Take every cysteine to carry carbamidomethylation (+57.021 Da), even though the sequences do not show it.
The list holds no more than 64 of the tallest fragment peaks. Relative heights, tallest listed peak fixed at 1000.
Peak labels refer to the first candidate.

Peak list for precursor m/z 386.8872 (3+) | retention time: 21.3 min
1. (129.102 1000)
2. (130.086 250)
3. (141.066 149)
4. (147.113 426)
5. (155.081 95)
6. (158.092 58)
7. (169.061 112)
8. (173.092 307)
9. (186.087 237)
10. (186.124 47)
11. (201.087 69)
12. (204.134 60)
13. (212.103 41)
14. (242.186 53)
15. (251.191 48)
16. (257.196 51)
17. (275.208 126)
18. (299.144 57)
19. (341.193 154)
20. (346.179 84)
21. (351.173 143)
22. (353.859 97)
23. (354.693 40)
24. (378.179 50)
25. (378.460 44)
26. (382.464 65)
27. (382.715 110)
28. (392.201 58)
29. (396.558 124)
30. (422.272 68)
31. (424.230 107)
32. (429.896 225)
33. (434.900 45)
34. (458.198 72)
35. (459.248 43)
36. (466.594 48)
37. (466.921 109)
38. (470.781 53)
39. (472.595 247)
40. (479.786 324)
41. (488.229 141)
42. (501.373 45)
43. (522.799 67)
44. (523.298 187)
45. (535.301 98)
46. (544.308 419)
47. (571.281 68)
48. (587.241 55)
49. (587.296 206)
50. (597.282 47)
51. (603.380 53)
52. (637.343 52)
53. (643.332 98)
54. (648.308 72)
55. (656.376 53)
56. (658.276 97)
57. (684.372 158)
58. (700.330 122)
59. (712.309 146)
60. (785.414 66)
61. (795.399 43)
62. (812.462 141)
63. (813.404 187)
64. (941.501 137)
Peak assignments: y1 147.113, y2 275.208, y4 501.373, y4(2+) 251.191, y7(2+) 422.272, y8(2+) 479.786, y9(2+) 544.308, b2 201.087, b6 658.276, y1-H2O 129.102, y1-NH3 130.086, y2-H2O 257.196, y8-H2O(2+) 470.781, y9-H2O(2+) 535.301, a2 173.092, internal EDRG 458.198
Putative peptide: AEDRGELLKK [very strong, 99%]
Modified residues: none; Calculated monoisotopic mass: 1157.6404 Da; Precursor error: -0.6 ppm; Bond coverage: 6 of 9; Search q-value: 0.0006; Species: Trichoplusia ni; Neutral mass: 1157.640 Da; Order not fixed by the main ion series: R4-E6

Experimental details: Taxonomy: Trichoplusia ni. Human UBR4/KCMF1/CALM1 E4 ubiquitin ligase complexes (wild type and deletions of the KCMF1 ZZ-DZB domain, the UBR4 BS2 domain or the UBR4 UBL domain) were purified from insect cells. LC-MS identified insect proteins that copurify with the complexes, looking for proteins lost on domain deletion. Digests with three proteases were used to map the native N-termini of the copurified proteins. Each run is a combined search result covering several complex variants. Recorded for this sample: strain: High Five cells; material: purified recombinant human UBR4/KCMF1/CALM1 complex with copurified insect proteins; extract: HisTrap affinity and size-exclusion purification. The digesting enzyme was trypsin. These are HCD spectra acquired on Orbitrap Exploris 480.